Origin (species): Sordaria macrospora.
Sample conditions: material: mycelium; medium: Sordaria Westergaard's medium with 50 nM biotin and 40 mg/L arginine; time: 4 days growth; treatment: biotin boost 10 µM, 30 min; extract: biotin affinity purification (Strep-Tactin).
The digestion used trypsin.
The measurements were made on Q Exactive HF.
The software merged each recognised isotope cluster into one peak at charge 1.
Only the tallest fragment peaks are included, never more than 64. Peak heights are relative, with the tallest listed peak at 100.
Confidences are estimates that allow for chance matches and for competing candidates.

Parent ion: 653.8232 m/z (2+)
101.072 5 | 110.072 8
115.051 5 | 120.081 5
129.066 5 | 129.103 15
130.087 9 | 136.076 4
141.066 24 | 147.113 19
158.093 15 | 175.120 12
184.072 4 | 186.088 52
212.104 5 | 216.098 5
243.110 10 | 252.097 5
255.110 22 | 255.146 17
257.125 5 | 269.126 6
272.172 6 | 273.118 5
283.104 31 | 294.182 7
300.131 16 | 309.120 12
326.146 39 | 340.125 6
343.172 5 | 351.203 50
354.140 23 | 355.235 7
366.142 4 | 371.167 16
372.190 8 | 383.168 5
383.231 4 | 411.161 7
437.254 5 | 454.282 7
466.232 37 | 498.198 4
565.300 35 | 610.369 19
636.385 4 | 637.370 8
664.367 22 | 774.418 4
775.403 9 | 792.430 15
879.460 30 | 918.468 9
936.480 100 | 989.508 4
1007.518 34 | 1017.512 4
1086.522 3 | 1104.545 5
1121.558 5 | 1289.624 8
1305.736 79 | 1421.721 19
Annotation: 147.113: y1 +K; 294.182: y2 +F; 351.203: y3 +G; 466.232: y4 +D; 565.300: y5 +V; 664.367: y6 +V; 792.430: y7 +Q; 879.460: y8 +S; 936.480: y9 +G; 1007.518: y10 +A; 1121.558: y11 +N; 115.051: b2 +GG; 186.088: b3 +A; 300.131: b4 +N; 371.167: b5 +A; 129.103: y1-H2O; 130.087: y1-NH3; 774.418: y7-H2O; 775.403: y7-NH3; 918.468: y9-H2O; 989.508: y10-H2O; 1104.545: y11-NH3; 283.104: b4-NH3; 354.140: b5-NH3; 411.161: b6-NH3; 498.198: b7-NH3; 158.093: a3; 343.172: a5; 129.066: int. GA; 216.098: int. SQ; 243.110: int. GAN; 255.110: int. GSQ-H2O; 257.125: int. ANA; 273.118: int. GSQ; 372.190: int. GSQV; 101.072: imm. Q; 120.081: imm. F
Proposed peptide: GGANAGSQVVDGFK
Probability correct: 0.99
PTMs: none; Formula: C55H87N17O20; Calculated monoisotopic mass: 1305.6313 Da; Precursor mass error: +0.4 ppm; Matched intensity: 67%; Backbone bonds with an ion: 12 of 13; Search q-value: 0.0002; Protein match: O-acetylhomoserine aminocarboxypropyltransferase (SMACR_02379, A0A8S8ZSU4); Organism: Sordaria macrospora; Order not shown by the fragments: none